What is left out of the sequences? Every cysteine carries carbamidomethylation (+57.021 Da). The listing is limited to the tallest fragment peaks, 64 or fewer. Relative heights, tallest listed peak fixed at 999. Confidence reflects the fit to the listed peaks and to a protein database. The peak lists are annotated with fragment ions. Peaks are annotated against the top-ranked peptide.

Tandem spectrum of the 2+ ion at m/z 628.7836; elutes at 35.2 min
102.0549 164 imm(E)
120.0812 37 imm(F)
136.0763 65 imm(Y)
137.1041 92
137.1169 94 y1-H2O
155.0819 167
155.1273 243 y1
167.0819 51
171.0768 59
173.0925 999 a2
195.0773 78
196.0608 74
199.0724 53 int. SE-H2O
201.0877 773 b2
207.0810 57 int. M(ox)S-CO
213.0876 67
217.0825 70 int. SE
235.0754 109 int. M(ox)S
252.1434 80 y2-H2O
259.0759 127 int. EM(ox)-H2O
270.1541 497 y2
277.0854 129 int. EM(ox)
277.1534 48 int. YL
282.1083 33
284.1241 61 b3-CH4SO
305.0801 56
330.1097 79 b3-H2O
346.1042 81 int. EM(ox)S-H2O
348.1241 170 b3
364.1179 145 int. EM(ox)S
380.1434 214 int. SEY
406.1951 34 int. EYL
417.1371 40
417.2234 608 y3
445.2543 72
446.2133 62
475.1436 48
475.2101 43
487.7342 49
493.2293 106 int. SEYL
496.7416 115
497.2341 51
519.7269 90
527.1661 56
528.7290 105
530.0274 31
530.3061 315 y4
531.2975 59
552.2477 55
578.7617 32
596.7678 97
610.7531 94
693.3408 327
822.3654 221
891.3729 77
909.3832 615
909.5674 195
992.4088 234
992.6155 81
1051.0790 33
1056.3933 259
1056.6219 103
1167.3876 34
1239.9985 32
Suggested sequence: AEM(ox)SEYLFDK(+8) (confidence 99%)
Modifications: oxidation on M3 and a heavy SILAC label on K10; Mass error: +0.4 ppm; Share of listed intensity explained: 57%; Bonds covered: 6 of 9; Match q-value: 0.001; Protein: Integration host factor subunit alpha (ihfA, P0A6X9)

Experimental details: Sampled organism(s): Escherichia coli. Enzyme used for proteolysis: trypsin. Fragmentation by HCD; spectra measured on LTQ Orbitrap Elite.